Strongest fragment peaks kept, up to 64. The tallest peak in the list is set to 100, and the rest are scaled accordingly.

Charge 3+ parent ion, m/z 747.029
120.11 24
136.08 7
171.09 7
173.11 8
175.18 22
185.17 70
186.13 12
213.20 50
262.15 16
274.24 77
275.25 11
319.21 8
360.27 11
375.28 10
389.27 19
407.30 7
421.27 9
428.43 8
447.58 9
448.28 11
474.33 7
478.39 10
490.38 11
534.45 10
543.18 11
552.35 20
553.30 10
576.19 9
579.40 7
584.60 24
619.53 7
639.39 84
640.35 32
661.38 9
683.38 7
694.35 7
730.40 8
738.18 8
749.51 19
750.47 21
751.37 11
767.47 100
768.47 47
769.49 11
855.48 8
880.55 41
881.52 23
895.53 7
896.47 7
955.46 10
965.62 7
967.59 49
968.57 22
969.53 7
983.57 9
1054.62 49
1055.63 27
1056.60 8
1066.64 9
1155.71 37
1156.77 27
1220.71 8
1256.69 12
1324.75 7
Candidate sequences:
1. LVFNGFSM(ox)ATTSSLQSYDVR	99%
Mods: oxidation on M8
Molecular formula: C98H151N25O33S
Intensity explained: 78%
Backbone bonds with an ion: 15 of 19
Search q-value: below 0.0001
Protein: Ubiquitin-like domain-containing protein (TGME49_278780, S8ESJ2)
Neutral mass: 2238.065 Da
Ion assignments: {"175.18": "y1", "274.24": "y2", "389.27": "y3", "552.35": "y4", "639.39": "y5", "767.47": "y6", "880.55": "y7", "967.59": "y8", "1054.62": "y9", "1155.71": "y10", "1256.69": "y11", "738.18": "y13^2", "213.20": "b2", "360.27": "b3", "474.33": "b4", "983.57": "b9", "543.18": "b10^2", "749.51": "y6-H2O", "750.47": "y6-NH3", "661.38": "b6-NH3", "895.53": "b8-NH3", "965.62": "b9-H2O", "584.60": "b11-H2O^2", "185.17": "a2", "120.11": "imm(F)", "136.08": "imm(Y)", "640.35": "y5 13C", "751.37": "y6-NH3 13C", "768.47": "y6 13C", "881.52": "y7 13C", "968.57": "y8 13C", "1055.63": "y9 13C", "1156.77": "y10 13C"}

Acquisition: Source species: Toxoplasma gondii. The digest was prepared with trypsin. The spectra were recorded on Orbitrap Eclipse. Fragment tolerance: 0.5 m/z.